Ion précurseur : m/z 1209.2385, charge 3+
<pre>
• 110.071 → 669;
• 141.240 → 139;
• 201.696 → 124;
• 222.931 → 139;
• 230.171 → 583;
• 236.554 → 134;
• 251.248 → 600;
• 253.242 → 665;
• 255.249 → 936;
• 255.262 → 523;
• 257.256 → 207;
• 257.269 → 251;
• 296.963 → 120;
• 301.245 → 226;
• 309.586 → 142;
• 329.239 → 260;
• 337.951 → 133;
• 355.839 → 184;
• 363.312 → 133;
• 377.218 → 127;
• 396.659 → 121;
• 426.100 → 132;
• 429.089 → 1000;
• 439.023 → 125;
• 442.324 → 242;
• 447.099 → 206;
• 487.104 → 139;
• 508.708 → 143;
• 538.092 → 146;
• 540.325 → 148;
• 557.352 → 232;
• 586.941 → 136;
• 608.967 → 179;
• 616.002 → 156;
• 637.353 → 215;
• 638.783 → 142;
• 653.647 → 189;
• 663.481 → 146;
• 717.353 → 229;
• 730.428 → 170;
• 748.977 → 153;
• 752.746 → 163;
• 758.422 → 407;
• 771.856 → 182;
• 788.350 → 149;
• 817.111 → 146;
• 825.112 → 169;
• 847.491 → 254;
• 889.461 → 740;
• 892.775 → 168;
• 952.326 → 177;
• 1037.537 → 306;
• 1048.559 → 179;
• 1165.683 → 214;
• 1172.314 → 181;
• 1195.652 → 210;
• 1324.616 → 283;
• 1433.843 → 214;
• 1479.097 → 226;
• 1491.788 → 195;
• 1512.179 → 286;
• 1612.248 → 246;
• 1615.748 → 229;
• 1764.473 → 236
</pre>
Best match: [TMT6plex]-VLDNSMFC[Carbamidomethyl]AGHLQGGVDSC[Carbamidomethyl]QGDSGGPLTC[Carbamidomethyl]K[TMT6plex], 90%
Modifications: a TMT 6/10/11-plex tag on the N-terminus, carbamidomethylation on C8, carbamidomethylation on C19, carbamidomethylation on C29 and a TMT 6/10/11-plex tag on K30 | Molecular formula: C144[13C]8H243N41[15N]2O51S4 | Theoretical neutral mass: 3624.6835 Da | Mass error: +2.8 ppm | Backbone bonds with an ion: 9 of 29 | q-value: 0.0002 | Neutral mass: 3624.694 Da
Matched peaks: {"110.07": "Imm-H", "230.17": "cleaved tag", "301.25": "a1", "329.24": "b1", "442.32": "b2", "557.35": "b3", "637.35": "y3", "730.43": "a5", "758.42": "b5", "847.49": "y5", "889.46": "b6", "1048.56": "y8", "1324.62": "b10"}

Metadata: The sample was sourced from Cyprinodon variegatus. Recorded for this sample: run type: fraction series; material: liver; sex: male; TMT mix: 5 ethinyl estradiol 100 ng/L pools and 5 solvent control (DMSO) pools; time: 7 days exposure. enzyme=trypsin. The instrument in this experiment was LTQ Orbitrap Elite.